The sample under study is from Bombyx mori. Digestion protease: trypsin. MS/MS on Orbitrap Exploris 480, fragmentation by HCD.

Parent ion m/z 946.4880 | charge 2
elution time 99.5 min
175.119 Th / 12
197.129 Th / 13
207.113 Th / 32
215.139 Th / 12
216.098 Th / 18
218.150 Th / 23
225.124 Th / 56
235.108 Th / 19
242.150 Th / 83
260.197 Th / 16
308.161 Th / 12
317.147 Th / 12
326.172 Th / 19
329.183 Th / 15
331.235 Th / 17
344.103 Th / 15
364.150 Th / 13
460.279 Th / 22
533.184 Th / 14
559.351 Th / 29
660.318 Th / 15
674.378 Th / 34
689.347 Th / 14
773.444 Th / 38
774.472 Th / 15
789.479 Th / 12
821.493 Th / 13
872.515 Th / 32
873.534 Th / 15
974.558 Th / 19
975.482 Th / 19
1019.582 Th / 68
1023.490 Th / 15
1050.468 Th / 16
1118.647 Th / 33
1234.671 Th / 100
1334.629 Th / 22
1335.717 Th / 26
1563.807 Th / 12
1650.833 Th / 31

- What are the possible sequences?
  LQSSDNEVFVVDVEIAK (prob. 99%)

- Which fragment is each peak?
  b2 (242.150); y9 (1019.582); b2-17 (225.124); y7 (773.444); y6 (674.378); y10 (1118.647); y8 (872.515); y15 (1650.833); y5 (559.351); y2 (218.150); y4 (460.279); int QS (216.098); y3 (331.235); b3 (329.183); y14 (1563.807)